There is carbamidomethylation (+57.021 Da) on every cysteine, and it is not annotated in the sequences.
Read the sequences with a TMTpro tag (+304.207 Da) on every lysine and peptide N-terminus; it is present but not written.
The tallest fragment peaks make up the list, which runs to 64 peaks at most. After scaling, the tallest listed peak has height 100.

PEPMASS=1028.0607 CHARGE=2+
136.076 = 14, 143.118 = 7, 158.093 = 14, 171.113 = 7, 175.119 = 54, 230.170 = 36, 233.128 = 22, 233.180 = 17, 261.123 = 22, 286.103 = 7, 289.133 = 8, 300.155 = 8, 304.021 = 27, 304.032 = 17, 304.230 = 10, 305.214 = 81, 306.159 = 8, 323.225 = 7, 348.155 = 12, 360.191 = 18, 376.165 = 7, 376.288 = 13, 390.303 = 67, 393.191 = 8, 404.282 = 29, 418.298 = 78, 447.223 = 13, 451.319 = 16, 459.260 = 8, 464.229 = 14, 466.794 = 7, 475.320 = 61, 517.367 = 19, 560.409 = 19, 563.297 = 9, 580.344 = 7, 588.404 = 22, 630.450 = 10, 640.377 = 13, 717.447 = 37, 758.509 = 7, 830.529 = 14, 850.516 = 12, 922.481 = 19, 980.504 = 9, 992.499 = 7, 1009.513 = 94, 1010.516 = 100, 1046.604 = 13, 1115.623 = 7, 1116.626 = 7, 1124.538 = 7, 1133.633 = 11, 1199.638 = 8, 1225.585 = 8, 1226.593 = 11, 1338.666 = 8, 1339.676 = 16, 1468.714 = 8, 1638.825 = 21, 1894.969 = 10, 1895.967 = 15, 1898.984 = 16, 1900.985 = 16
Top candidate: IGIELTDSPYVVASMR 99%
PTMs: only the fixed ones
Elemental formula: C85[13C]7H152N20[15N]2O28S
Cleavages seen: 13 of 15
Source protein: Phosphoenolpyruvate carboxykinase, cytosolic [GTP] (Pck1, P07379)
Species: Rattus norvegicus
Fragment matches: 175.119: y1, 306.159: y2, 393.191: y3, 464.229: y4, 563.297: y5, 922.481: y8, 1009.513: y9, 1124.538: y10, 1225.585: y11, 1338.666: y12, 418.298: b1, 475.320: b2, 588.404: b3, 717.447: b4, 830.529: b5, 1046.604: b7, 1133.633: b8, 158.093: y1-NH3, 289.133: y2-NH3, 376.165: y3-NH3, 1115.623: b8-H2O, 390.303: a1, 560.409: a3, 143.118: GI-CO internal, 171.113: GI internal, 233.128: PY-CO internal, 261.123: PY internal, 300.155: GIE internal, 348.155: SPY internal, 360.191: PYV internal, 447.223: SPYV internal, 459.260: PYVV internal, 136.076: Y immonium, 305.214: cleaved tag, 1010.516: y9 13C, 1116.626: b8-H2O 13C, 1226.593: y11 13C

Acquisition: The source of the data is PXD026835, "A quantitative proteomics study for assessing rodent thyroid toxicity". Species sampled: Rattus norvegicus. Conditions of this sample: strain: Wistar (RjHan:WI), male; material: liver; fraction: 1. Cleavage enzyme: trypsin. Spectra were recorded on Q Exactive HF using HCD fragmentation.